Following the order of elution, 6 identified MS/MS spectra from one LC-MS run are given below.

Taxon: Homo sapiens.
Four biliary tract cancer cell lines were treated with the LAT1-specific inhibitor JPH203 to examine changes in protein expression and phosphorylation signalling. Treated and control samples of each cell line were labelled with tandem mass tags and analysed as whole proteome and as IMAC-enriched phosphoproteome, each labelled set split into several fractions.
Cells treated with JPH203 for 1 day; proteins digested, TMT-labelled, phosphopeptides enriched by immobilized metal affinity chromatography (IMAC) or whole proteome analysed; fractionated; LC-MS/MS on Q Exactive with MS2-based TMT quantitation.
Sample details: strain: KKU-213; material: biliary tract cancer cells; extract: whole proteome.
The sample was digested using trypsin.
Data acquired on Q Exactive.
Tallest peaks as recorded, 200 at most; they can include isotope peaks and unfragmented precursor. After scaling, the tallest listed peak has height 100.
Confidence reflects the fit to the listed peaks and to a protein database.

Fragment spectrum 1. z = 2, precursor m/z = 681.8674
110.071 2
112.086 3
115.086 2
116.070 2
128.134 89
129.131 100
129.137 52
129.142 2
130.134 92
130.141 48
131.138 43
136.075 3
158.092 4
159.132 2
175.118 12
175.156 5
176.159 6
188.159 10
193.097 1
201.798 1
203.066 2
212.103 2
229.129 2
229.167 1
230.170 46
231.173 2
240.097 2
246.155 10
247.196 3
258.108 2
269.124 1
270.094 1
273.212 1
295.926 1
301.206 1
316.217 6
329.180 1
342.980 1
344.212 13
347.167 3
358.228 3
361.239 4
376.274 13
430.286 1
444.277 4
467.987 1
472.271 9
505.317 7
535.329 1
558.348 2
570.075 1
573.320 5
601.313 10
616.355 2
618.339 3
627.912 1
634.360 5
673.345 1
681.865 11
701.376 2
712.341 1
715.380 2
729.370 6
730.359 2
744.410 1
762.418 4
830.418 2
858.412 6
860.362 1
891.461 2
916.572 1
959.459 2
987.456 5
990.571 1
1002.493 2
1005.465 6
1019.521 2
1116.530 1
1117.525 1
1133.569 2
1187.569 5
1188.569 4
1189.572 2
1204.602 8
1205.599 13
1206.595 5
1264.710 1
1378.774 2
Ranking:
1. [+229.1629]-NQEQEEK[+229.1629] (secure)
Backbone bonds with an ion: 6 of 6
Matched peaks:
reporter: 128.134
reporter: 129.131
reporter: 129.137
reporter: 129.142
reporter: 130.134
reporter: 130.141
reporter: 131.138
whole tag: 230.170
whole tag M+1: 231.173
a1+: 316.217
b1+: 344.212
y1+: 376.274
a2+: 444.277
b2+: 472.271
y2+: 505.317
a3+: 573.320
b3+: 601.313
y3-H2O+: 616.355
y3+: 634.360
precursor++: 681.865
a4+: 701.376
b4-NH3+: 712.341
b4+: 729.370
y4-H2O+: 744.410
y4+: 762.418
a5+: 830.418
b5+: 858.412
y5+: 891.461
a6+: 959.459
b6+: 987.456
y6-NH3+: 1002.493
y6+: 1019.521

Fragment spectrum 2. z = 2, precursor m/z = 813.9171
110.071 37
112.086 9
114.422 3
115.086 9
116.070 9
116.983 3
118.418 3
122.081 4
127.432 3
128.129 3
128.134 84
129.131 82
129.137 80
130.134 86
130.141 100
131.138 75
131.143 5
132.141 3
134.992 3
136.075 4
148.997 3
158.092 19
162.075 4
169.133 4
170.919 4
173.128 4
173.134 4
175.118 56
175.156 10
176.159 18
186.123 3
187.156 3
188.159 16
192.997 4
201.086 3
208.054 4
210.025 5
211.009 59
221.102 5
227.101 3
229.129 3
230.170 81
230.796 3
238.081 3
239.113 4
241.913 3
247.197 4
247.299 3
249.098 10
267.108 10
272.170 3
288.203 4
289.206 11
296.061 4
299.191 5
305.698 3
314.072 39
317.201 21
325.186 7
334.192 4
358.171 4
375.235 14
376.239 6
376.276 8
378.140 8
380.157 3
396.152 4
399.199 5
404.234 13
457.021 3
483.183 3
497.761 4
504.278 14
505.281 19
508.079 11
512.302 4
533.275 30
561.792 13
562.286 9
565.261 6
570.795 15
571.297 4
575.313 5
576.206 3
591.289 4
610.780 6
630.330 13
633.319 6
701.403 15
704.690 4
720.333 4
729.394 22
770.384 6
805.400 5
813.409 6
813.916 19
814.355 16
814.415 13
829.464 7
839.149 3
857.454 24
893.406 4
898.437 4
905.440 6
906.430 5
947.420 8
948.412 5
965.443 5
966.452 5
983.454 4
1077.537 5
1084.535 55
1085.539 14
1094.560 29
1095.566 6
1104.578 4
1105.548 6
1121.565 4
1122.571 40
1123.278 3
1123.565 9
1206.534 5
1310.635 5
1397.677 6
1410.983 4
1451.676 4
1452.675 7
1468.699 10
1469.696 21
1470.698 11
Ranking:
1. [+229.1629]-SSEPVQHEESIR (secure)
Backbone bonds with an ion: 11 of 11
Matched peaks:
immonium H: 110.071
immonium R-NH3: 112.086
reporter: 128.129
reporter: 128.134
reporter: 129.131
reporter: 129.137
reporter: 130.134
reporter: 130.141
reporter: 131.138
reporter: 131.143
reporter M+1: 132.141
y1-NH3+: 158.092
y1+: 175.118
whole tag: 230.170
y2+: 288.203
a1+: 289.206
b1+: 317.201
PVQ internal: 325.186
y3+: 375.235
y3+ M+1: 376.239
HEE-H2O internal: 378.140
HEE internal: 396.152
b2+: 404.234
HEES internal: 483.183
b7++: 497.761
y4+: 504.278
a3+: 505.281
b3+: 533.275
b8++: 562.286
PVQHE internal: 591.289
b4+: 630.330
y5+: 633.319
a5+: 701.403
PVQHEE internal: 720.333
b5+: 729.394
y6+: 770.384
precursor-NH3++: 805.400
precursor++: 813.916
precursor++ M+1: 814.415
a6+: 829.464
b6+: 857.454
y7+: 898.437
y9-NH3+: 1077.537
y9+: 1094.560
y9+ M+1: 1095.566
b8-H2O+: 1105.548
y11+: 1310.635

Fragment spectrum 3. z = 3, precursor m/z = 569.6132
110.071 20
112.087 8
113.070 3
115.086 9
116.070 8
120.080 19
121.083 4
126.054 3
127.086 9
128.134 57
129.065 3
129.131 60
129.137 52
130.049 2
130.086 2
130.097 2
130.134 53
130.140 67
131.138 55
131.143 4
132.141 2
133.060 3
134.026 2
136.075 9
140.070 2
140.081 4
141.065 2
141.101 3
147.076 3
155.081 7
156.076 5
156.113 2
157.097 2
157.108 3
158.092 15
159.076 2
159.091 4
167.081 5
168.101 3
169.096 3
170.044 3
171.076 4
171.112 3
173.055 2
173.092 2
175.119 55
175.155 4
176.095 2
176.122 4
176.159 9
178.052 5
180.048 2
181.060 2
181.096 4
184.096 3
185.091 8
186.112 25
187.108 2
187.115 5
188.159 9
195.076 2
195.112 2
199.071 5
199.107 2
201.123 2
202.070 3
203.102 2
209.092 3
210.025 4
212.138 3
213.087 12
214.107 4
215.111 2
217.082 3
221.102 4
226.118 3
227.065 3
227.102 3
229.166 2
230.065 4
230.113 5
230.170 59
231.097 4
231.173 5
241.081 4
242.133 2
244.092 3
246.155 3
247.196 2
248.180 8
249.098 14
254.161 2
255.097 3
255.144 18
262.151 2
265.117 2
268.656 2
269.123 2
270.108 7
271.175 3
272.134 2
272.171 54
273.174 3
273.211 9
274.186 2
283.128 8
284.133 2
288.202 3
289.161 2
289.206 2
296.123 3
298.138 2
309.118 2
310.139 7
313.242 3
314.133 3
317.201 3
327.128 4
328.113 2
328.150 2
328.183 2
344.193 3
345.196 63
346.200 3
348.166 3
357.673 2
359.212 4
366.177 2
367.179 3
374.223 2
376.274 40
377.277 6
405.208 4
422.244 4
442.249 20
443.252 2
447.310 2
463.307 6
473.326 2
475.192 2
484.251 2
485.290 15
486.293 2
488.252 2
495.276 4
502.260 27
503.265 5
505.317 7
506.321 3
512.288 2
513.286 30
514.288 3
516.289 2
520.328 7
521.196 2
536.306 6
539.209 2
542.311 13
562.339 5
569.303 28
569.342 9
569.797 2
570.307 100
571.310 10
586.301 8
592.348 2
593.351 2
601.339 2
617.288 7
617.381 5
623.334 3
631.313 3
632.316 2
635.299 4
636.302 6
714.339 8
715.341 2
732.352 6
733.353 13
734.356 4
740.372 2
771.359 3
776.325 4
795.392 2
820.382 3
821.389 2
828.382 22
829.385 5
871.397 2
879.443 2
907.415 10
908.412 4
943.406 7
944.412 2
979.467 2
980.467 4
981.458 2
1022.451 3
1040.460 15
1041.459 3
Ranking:
1. [+229.1629]-DPAGPPDGGPDTEPR (secure)
Backbone bonds with an ion: 12 of 14
Matched peaks:
immonium R-NH3: 112.087
reporter: 128.134
reporter: 129.131
reporter: 129.137
reporter: 130.134
reporter: 130.140
reporter: 131.138
reporter: 131.143
reporter M+1: 132.141
y1-H2O+: 157.108
y1-NH3+: 158.092
y1+: 175.119
y1+ M+1: 176.122
PAG internal: 226.118
whole tag: 230.170
whole tag M+1: 231.173
y2-H2O+: 254.161
y2-NH3+: 255.144
PDG internal: 270.108
y2+: 272.171
y2+ M+1: 273.174
PDT-H2O internal: 296.123
PPD internal: 310.139
PDT internal: 314.133
a1+: 317.201
PDGG internal: 327.128
TEP internal: 328.150
b1+: 345.196
b1+ M+1: 346.200
y6++: 357.673
b2+: 442.249
b2+ M+1: 443.252
y4-H2O+: 484.251
a3+: 485.290
a3+ M+1: 486.293
b3-H2O+: 495.276
y4+: 502.260
y4+ M+1: 503.265
b3+: 513.286
b3+ M+1: 514.288
PDGGPD internal: 539.209
y5+: 617.288
y6+: 714.339
y6+ M+1: 715.341
y7+: 771.359
y8+: 828.382
y8+ M+1: 829.385
b7+: 879.443
y9+: 943.406
y9+ M+1: 944.412
y10-H2O+: 1022.451
y10+: 1040.460
y10+ M+1: 1041.459

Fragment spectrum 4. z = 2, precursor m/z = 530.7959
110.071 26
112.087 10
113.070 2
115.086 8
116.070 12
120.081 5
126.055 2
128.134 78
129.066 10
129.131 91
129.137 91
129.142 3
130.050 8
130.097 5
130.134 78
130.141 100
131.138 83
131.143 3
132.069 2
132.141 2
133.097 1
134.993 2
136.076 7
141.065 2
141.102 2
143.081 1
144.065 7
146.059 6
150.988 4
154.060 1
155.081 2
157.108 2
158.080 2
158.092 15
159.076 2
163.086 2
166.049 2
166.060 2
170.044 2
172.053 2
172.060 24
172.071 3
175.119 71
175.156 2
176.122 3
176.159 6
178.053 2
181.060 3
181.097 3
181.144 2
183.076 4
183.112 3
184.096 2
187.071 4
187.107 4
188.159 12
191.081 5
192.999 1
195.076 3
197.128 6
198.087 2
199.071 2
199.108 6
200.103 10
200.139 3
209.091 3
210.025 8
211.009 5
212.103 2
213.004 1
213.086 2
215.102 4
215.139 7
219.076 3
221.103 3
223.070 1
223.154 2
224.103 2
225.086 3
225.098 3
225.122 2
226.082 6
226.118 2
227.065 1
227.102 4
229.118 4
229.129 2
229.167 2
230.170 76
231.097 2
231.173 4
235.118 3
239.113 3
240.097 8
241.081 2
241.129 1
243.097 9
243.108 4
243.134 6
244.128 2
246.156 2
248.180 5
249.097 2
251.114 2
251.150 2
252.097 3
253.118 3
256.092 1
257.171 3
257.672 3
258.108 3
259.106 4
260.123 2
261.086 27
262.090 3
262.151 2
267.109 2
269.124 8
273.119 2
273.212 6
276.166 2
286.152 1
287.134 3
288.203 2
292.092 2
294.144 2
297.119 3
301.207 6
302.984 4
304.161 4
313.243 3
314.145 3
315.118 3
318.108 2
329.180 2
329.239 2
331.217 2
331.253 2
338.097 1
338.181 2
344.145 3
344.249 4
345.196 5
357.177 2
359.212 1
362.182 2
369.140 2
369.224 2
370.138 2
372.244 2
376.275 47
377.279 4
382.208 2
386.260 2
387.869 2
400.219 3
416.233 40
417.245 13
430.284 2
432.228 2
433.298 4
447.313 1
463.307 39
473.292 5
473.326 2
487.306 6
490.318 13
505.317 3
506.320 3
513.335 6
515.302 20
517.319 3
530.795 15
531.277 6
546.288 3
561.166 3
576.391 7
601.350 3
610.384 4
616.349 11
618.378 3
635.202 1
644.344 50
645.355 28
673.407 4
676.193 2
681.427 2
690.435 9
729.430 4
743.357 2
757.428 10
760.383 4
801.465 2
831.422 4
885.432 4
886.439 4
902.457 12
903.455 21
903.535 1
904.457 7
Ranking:
1. [+229.1629]-ADVELER (secure)
Backbone bonds with an ion: 6 of 6
Matched peaks:
immonium R-NH3: 112.087
reporter: 128.134
reporter: 129.131
reporter: 129.137
reporter: 129.142
reporter: 130.134
reporter: 130.141
reporter: 131.138
reporter: 131.143
reporter M+1: 132.141
y1-H2O+: 157.108
y1-NH3+: 158.092
y1+: 175.119
y1+ M+1: 176.122
whole tag: 230.170
whole tag M+1: 231.173
a1+: 273.212
y2-H2O+: 286.152
y2-NH3+: 287.134
b1+: 301.207
y2+: 304.161
DVE internal: 344.145
y3-NH3+: 400.219
b2+: 416.233
y3+: 417.245
a3+: 487.306
b3+: 515.302
precursor++: 530.795
y4+: 546.288
a4+: 616.349
b4+: 644.344
a5+: 729.430
y6-NH3+: 743.357
b5+: 757.428
y6+: 760.383

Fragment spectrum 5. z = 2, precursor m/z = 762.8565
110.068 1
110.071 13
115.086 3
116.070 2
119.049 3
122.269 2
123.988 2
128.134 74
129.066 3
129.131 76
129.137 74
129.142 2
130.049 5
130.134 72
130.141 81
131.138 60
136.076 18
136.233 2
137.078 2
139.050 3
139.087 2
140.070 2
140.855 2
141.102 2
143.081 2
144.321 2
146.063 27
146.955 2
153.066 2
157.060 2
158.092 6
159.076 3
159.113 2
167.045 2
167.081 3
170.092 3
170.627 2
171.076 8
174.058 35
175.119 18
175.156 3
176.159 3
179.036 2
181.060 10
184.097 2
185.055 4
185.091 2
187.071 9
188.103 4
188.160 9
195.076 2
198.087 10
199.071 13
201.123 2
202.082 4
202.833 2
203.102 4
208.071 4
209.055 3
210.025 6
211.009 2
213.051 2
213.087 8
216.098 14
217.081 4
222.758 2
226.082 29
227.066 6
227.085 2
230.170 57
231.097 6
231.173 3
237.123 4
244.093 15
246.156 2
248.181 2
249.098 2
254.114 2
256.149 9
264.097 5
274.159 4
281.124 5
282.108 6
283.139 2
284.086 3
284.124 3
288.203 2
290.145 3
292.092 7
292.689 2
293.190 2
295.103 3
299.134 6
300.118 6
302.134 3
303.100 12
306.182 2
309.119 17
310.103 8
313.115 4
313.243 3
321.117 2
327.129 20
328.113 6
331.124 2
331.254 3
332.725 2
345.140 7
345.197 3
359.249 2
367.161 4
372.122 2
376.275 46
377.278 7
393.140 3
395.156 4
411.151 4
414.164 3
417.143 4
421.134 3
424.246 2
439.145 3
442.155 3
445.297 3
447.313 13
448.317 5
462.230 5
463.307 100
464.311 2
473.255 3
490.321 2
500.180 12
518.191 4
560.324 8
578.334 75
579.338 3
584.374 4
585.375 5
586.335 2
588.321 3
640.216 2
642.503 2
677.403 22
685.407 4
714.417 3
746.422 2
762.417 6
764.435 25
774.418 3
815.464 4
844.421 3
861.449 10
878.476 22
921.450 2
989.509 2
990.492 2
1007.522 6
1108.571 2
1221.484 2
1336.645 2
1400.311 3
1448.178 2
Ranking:
1. [+42.0106]-MENTENSVDSK[+229.1629] (secure)
Backbone bonds with an ion: 9 of 10
Matched peaks:
reporter: 128.134
reporter: 129.131
reporter: 129.137
reporter: 129.142
reporter: 130.134
reporter: 130.141
reporter: 131.138
a1+: 146.063
b1+: 174.058
NT-CO internal: 188.103
NT-H2O internal: 198.087
NS internal: 202.082
TE-CO internal: 203.102
TE-H2O internal: 213.087
NT internal: 216.098
EN-H2O internal: 226.082
EN-H2O internal M+1: 227.085
whole tag: 230.170
TE internal: 231.097
whole tag M+1: 231.173
EN internal: 244.093
SVD-H2O internal: 284.124
SVD internal: 302.134
b2+: 303.100
ENS-H2O internal: 313.115
ENT-H2O internal: 327.129
ENS internal: 331.124
ENT internal: 345.140
y1-NH3+: 359.249
y1+: 376.275
y1+ M+1: 377.278
b3+: 417.143
y2-H2O+: 445.297
y2+: 463.307
y2+ M+1: 464.311
b4-H2O+: 500.180
b4+: 518.191
y3-H2O+: 560.324
y3+: 578.334
y3+ M+1: 579.338
y4+: 677.403
y5-H2O+: 746.422
y6-NH3+: 861.449
y6+: 878.476
y7-H2O+: 989.509
y7-NH3+: 990.492
y7+: 1007.522
y8+: 1108.571

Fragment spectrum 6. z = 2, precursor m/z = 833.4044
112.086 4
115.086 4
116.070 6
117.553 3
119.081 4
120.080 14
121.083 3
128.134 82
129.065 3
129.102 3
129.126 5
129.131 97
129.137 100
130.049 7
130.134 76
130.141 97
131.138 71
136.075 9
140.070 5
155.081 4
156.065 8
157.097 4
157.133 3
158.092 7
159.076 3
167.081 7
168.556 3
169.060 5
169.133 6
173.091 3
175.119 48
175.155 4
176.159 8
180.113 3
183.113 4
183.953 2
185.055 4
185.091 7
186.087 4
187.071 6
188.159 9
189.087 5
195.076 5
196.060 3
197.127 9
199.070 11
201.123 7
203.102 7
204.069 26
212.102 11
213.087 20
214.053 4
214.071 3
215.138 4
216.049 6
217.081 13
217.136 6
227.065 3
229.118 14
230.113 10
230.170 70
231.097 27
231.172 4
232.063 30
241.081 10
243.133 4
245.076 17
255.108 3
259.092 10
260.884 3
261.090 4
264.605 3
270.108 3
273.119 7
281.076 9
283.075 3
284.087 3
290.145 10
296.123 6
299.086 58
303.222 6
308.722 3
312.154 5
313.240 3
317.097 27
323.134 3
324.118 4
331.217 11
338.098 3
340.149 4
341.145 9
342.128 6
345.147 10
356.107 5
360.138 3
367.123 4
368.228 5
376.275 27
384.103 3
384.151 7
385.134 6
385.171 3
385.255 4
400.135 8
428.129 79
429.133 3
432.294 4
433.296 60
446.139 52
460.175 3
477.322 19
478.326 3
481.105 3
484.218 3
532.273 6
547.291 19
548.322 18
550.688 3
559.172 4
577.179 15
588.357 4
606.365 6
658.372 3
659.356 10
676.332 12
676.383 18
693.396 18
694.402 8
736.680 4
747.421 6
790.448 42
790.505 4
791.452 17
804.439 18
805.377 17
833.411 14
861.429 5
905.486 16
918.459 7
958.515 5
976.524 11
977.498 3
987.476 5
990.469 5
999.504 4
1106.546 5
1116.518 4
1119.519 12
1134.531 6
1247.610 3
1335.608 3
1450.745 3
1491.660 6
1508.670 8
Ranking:
1. [+229.1629]-TTDEELSELEDR (secure)
Backbone bonds with an ion: 9 of 11
Matched peaks:
immonium R-NH3: 112.086
reporter: 128.134
reporter: 129.126
reporter: 129.131
reporter: 129.137
reporter: 130.134
reporter: 130.141
reporter: 131.138
y1-NH3+: 158.092
y1+: 175.119
whole tag: 230.170
whole tag M+1: 231.172
y2-NH3+: 273.119
y2+: 290.145
a1+: 303.222
b1+: 331.217
y4+: 532.273
b3+: 547.291
b4+: 676.332
b5+: 805.377
y7+: 861.429
b6+: 918.459
b7-H2O+: 987.476
y8+: 990.469
a8+: 1106.546
b8-H2O+: 1116.518
y9+: 1119.519
b8+: 1134.531
b9+: 1247.610